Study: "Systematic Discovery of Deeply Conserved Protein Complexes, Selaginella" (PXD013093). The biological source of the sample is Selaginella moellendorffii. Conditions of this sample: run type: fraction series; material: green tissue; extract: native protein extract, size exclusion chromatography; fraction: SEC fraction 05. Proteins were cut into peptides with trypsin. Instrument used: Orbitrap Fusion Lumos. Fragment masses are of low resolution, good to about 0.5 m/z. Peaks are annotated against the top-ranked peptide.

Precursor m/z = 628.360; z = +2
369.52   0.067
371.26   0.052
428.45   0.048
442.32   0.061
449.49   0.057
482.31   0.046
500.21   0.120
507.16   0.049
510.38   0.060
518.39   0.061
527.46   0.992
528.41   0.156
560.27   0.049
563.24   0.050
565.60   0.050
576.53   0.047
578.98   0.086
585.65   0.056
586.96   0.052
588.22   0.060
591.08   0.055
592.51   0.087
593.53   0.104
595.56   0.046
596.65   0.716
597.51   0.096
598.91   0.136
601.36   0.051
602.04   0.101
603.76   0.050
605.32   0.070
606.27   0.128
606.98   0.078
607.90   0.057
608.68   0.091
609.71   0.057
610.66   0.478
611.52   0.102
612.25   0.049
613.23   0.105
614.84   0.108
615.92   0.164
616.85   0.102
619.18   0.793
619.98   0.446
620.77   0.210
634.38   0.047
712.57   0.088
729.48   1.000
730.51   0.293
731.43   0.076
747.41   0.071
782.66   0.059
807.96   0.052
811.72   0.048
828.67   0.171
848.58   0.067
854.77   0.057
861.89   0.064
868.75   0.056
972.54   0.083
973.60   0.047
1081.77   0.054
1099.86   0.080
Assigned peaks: 428.45 [y4] | 527.46 [y5] | 854.77 [y8] | 500.21 [y10(2+)] | 1099.86 [y11] | 729.48 [b7] | 828.67 [b8] | 510.38 [y5-NH3] | 712.57 [b7-NH3] | 811.72 [b8-NH3] | 619.18 [prec-H2O(2+)] | 528.41 [y5 13C] | 730.51 [b7 13C]
Match: RTGSIVDVPVGR - 95%
Modifications: none
Theoretical neutral mass: 1254.7044 Da
Explained intensity: 43%
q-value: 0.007
Protein: ATP synthase subunit alpha (atp1, F2YIA2)
Position in protein: 93-104
Observed mass: 1254.705 Da
Order taken from the database: G3-S4, I5-D7, P9-R12